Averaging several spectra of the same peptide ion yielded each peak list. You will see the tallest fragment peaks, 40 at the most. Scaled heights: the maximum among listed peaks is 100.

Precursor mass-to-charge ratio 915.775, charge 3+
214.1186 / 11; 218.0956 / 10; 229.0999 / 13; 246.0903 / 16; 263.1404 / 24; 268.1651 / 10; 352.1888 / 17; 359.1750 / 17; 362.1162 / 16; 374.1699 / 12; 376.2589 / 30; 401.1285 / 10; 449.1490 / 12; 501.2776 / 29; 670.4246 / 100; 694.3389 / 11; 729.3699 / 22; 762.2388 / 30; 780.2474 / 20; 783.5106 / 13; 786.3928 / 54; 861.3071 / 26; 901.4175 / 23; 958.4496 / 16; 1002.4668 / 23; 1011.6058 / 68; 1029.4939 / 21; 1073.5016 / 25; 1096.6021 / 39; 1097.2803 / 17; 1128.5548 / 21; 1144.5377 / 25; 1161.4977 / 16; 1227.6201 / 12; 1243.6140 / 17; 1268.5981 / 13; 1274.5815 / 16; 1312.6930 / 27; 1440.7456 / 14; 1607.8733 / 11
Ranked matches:
1) C(pyrocam)AFSDDTVIVN(deam)VQGDEPMIPATIIR	probable, 90%
Modified residues: cyclised carbamidomethylation on C1 and deamidation on N11 | Monoisotopic mass: 2744.3037 Da | Explained intensity: 36% | Backbone bonds with an ion: 8 of 24 | Protein: 3-deoxy-manno-octulosonate cytidylyltransferase (kdsB, P04951) | Residues whose order the peaks leave open: C1-F3, D5-T7, V8-V12, G14-E16, P17-M18, P20-R25
Peak identities:
  362.1162 b3
  449.1490 b4
  670.4246 y6
  762.2388 b7-H2O
  780.2474 b7
  783.5106 y7
  861.3071 b8-H2O
  1011.6058 y9
  1312.6930 y12
  1440.7456 y13

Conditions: The sample was taken from Escherichia coli. Fragmented using HCD.